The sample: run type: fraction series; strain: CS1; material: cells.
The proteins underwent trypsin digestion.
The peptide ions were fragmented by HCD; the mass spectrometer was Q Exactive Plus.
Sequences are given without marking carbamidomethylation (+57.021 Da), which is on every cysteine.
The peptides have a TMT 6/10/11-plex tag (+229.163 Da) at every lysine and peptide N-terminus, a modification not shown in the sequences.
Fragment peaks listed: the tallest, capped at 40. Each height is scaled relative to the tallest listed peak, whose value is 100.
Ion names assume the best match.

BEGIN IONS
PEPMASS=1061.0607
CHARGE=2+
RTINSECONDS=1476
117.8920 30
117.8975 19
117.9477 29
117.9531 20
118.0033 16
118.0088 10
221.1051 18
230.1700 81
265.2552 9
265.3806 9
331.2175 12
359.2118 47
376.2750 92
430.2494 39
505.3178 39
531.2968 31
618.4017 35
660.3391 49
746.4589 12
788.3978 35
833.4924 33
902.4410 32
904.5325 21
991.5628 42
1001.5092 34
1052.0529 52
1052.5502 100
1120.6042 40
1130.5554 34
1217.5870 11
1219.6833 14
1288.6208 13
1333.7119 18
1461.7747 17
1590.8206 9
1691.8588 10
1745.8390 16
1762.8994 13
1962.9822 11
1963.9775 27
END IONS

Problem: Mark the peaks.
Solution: 230.1700 is whole tag; 331.2175 is a1; 359.2118 is b1; 376.2750 is y1; 430.2494 is b2; 505.3178 is y2; 531.2968 is b3; 618.4017 is y3; 660.3391 is b4; 746.4589 is y4; 788.3978 is b5; 833.4924 is y5; 902.4410 is b6; 904.5325 is y6; 991.5628 is y7; 1001.5092 is b7; 1052.0529 is precursor-H2O²⁺; 1052.5502 is precursor-NH3²⁺; 1120.6042 is y8; 1130.5554 is b8; 1217.5870 is b9; 1288.6208 is b10; 1333.7119 is y10; 1461.7747 is y11; 1590.8206 is y12; 1691.8588 is y13; 1745.8390 is b14; 1762.8994 is y14

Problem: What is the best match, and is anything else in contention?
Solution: EATEQNVESASQLEK (high, 99%)

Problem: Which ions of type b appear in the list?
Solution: b1, b2, b3, b4, b5, b6, b7, b8, b9, b10 and b14.

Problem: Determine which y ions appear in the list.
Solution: y1, y2, y3, y4, y5, y6, y7, y8, y10, y11, y12, y13 and y14.

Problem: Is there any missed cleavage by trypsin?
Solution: None.

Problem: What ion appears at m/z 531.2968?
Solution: At m/z 531.2968 the ion is b3, which denotes the first 3 residues (EAT), charge 1+.